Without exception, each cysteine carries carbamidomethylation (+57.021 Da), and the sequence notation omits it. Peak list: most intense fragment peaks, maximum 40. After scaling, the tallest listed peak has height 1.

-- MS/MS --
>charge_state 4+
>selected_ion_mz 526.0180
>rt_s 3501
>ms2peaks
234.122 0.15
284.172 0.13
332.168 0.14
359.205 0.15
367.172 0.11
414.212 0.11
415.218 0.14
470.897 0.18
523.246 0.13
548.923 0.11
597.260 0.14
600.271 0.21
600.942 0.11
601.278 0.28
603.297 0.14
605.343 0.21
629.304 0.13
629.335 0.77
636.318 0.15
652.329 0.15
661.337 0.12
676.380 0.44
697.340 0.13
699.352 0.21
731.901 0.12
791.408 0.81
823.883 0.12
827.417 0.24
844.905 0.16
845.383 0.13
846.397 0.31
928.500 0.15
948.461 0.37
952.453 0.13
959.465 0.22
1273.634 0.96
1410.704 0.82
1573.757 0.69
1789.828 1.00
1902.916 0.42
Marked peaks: 600.271 y4+; 699.352 y5+; 959.465 y7+; 1273.634 y10+; 1410.704 y11+; 470.897 y11+++; 1573.757 y12+; 844.905 y13++; 1789.828 y14+; 1902.916 y15+; 845.383 y6-NH3+; 697.340 y11-NH3++
ID: VVLTDYHGRTPYVYFDR (99%)
PTMs: none | Calculated monoisotopic mass: 2100.0429 Da | Share of listed intensity explained: 46% | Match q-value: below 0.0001 | Protein: Uncharacterized protein (SAMN05444388_11023, A0A1M5SJM9) | Protein positions: 91-107 | Precursor neutral mass: 2100.043 Da | Residues the ladder does not order: G8-T10, P11-Y12, Y14-R17

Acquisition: Biological source: Flavobacterium johnsoniae. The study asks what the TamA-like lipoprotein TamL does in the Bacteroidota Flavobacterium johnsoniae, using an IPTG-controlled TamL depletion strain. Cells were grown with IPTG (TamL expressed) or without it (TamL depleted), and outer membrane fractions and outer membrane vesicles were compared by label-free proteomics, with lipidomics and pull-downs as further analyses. Recorded for this sample: medium: CYE medium. Protein digestion was performed with trypsin. Analysis was carried out on timsTOF Pro.